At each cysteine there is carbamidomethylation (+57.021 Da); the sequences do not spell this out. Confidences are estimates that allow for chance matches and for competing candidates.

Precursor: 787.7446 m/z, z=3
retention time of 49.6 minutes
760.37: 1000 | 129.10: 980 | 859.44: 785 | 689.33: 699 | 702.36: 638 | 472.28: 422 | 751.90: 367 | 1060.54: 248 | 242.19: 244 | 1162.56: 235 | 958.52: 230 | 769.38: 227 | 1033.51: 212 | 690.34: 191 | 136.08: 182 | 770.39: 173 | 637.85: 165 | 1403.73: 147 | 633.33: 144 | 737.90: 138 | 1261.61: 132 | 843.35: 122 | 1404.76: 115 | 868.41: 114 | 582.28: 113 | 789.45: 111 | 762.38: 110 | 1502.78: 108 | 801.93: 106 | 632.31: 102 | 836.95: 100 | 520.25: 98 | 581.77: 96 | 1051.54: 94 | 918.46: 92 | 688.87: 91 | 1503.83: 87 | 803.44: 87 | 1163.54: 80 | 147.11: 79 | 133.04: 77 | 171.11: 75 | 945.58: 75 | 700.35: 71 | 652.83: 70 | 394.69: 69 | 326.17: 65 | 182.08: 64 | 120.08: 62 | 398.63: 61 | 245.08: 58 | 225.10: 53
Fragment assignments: 129.10 [y1-H2O]; 133.04 [Imm-C(cam)]; 147.11 [y1]; 171.11 [int AV]; 242.19 [b2]; 245.08 [int DE]; 326.17 [int PVE]; 472.28 [y4]; 520.25 [int PGDHI]; 632.31 [y5]; 633.33 [int PGDHIL]; 637.85 [b12++]; 689.33 [y6]; 702.36 [b13++]; 751.90 [b14++]; 760.37 [y7]; 836.95 [b16++]; 859.44 [y8]; 958.52 [y9]; 1060.54 [y20++]; 1403.73 [b13]; 1502.78 [b14]
Ranked matches:
* LKPGDHILAVDDEVVAGCPVEK (90%)
Modified residues: only the fixed ones
Calculated mass: 2360.2046 Da
Error: +3.1 ppm
Backbone bonds with an ion: 9 of 21
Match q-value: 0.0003
Source protein: Multiple PDZ domain protein (Mpdz, Q8VBX6)
Position in protein: 1511-1532
Taxon: Mus musculus
Measured neutral mass: 2360.212 Da
Order not shown by the fragments: L1-K2, P3-D12, P19-E21

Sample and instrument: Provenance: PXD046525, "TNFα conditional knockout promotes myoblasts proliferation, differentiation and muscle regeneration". Sample organism: Mus musculus. The sample: material: primary myoblasts; genotype: floxed control (Tnf flox); time: 2 days differentiation; extract: cytoplasmic protein fraction. Protein cleavage by trypsin. Fragment spectra were generated by HCD and measured on Orbitrap Exploris 480.